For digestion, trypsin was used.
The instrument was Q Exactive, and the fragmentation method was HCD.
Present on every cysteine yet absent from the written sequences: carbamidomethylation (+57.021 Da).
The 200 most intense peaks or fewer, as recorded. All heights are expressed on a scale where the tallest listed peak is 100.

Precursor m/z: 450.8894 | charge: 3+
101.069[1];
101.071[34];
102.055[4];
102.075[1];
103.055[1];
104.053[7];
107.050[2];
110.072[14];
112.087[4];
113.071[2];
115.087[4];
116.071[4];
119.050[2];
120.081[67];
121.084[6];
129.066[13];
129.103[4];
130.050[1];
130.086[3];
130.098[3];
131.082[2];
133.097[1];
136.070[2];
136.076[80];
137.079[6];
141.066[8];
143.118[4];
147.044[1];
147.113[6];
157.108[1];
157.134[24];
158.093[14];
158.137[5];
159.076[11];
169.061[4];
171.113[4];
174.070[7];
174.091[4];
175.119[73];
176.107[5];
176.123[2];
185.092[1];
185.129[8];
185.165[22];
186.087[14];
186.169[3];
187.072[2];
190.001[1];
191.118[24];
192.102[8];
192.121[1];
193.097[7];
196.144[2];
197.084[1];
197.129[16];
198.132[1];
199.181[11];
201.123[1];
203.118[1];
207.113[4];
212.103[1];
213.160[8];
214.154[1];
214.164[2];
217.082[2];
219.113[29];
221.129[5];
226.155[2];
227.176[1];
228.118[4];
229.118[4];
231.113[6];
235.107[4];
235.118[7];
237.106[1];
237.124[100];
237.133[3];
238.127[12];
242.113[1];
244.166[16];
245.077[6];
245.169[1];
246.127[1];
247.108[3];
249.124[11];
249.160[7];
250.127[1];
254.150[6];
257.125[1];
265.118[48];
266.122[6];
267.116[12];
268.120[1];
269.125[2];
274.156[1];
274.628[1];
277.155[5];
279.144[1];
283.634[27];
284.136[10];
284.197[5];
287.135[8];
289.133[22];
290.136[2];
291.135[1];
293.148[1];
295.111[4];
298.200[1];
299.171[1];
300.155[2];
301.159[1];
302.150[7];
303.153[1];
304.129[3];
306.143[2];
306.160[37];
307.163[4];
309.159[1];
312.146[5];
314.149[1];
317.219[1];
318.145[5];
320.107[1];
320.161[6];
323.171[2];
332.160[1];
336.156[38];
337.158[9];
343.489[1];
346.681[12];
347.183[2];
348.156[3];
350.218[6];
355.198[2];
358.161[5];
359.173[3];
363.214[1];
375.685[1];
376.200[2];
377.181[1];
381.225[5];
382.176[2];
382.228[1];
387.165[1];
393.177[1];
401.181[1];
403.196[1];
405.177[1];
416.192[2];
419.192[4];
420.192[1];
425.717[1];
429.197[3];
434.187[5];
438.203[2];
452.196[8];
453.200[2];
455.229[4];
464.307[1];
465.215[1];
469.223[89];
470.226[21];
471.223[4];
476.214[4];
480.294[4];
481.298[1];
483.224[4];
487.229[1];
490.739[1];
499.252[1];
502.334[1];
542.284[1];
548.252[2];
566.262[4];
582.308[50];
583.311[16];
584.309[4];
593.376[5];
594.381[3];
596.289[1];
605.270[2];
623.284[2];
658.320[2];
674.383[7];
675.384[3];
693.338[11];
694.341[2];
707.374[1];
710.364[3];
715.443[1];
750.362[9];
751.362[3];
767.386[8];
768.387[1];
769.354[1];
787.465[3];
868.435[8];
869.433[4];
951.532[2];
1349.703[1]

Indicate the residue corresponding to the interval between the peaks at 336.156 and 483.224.
Spacing 147.068 -> phenylalanine (F), residue mass 147.068.

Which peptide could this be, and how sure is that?
TYAFTGQIYMR
Chance of being right: 0.99

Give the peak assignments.
237.124 a2+; 469.223 y3+; 136.076 immonium Y; 175.119 y1+; 120.081 immonium F; 582.308 y4+; 265.118 b2+; 336.156 b3+; 306.160 y2+; 101.071 immonium Q; 219.113 int(AF); 191.118 int(AF-CO); 289.133 y2-NH3+; 470.226 y3+ iso1; 583.311 y4+ iso1; 186.087 int(GQ); 158.093 y1-NH3+; 267.116 int(YM-CO); 238.127 a2+ iso1; 159.076 int(TG); 693.338 y5-NH3+; 249.124 int(FT); 750.362 y6-NH3+; 337.158 b3+ iso1; 141.066 int(TG-H2O); 287.135 int(TGQ); 767.386 y6+; 868.435 y7+; 235.118 y3++; 302.150 int(AFT-H2O); 249.160 int(IY-CO); 104.053 immonium M; 320.161 int(AFT); 231.113 int(FT-H2O); 266.122 b2+ iso1; 137.079 immonium Y iso1; 121.084 immonium F iso1; 277.155 int(IY); 318.145 b3-H2O+; 221.129 int(FT-CO); 235.107 int(YA); 455.229 a4+; 307.163 y2+ iso1; 566.262 b5-H2O+; 483.224 b4+; 112.087 immonium R-NH3; 869.433 y7+ iso1; 295.111 int(YM); 207.113 int(YA-CO); 247.108 b2-H2O+; 710.364 y5+; 751.362 y6-NH3+ iso1; 269.125 int(TGQ-H2O); 290.136 y2-NH3+ iso1; 694.341 y5-NH3+ iso1; 131.082 int(TG-CO); 623.284 b6-H2O+; 306.143 int(FTG); 382.176 int(YAF); 176.123 y1+ iso1; 377.181 int(AFTG); 375.685 y6-NH3++; 268.120 int(YM-CO) iso1; 768.387 y6+ iso1; 425.717 y7-H2O++; 192.121 int(AF-CO) iso1; 465.215 b4-H2O+; 102.075 immonium Q iso1; 157.108 y1-H2O+; 499.252 y8-H2O++; 303.153 int(AFT-H2O) iso1; 769.354 b7+; 299.171 int(GQI); 250.127 int(FT) iso1
Looks chimeric with: IVAIDEIIVHPK, charge 3, m/z 449.61; its peaks: 147.113 y1+; 213.160 b2+; 244.166 y2+; 284.197 b3+; 381.225 y3+; 480.294 y4+; 593.376 y5+